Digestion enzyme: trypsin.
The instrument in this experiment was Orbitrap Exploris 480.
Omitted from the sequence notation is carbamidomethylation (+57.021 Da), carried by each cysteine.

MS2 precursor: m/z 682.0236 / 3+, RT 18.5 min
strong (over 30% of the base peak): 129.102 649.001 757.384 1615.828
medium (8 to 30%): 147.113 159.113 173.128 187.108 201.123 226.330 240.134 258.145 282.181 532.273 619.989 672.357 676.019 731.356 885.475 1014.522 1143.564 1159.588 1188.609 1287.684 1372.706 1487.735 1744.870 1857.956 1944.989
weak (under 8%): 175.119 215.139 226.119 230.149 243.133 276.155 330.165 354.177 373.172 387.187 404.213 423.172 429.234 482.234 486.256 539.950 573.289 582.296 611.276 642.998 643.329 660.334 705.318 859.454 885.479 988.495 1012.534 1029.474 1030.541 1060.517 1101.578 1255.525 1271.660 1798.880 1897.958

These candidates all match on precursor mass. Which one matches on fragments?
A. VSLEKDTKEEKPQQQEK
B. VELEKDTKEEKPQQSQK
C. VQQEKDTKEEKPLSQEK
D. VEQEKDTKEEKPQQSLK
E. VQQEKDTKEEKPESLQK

Option A, VSLEKDTKEEKPQQQEK. Matched ions (b and y): 23 for A, 3 for B, 5 for C, 3 for D and 3 for E.

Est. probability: 99%
Ions assigned: y1-H2O+ 129.102; y1+ 147.113; a2+ 159.113; internal SL-CO 173.128; b2+ 187.108; internal SL 201.123; internal LE-CO 215.139; internal PQ 226.119; internal TK 230.149; internal LE 243.133; y2-H2O+ 258.145; y2+ 276.155; b3-H2O+ 282.181; internal SLE 330.165; internal PQQ 354.177; internal EKD 373.172; y3-NH3+ 387.187; y3+ 404.213; b4+ 429.234; internal PQQQ 482.234; internal LEKD 486.256; y4+ 532.273; y14+++ 582.296; internal PQQQE 611.276; y15+++ 619.989; y16+++ 649.001; y5+ 660.334; b6+ 672.357; precursor-H2O+++ 676.019; y6+ 757.384; y7+ 885.479; b9-H2O+ 1012.534; y8+ 1014.522; b9+ 1030.541; y9+ 1143.564; b10+ 1159.588; y10+ 1271.660; b11+ 1287.684; y11+ 1372.706; y12+ 1487.735; y13+ 1615.828; y14+ 1744.870; y15+ 1857.956; b16+ 1897.958; y16+ 1944.989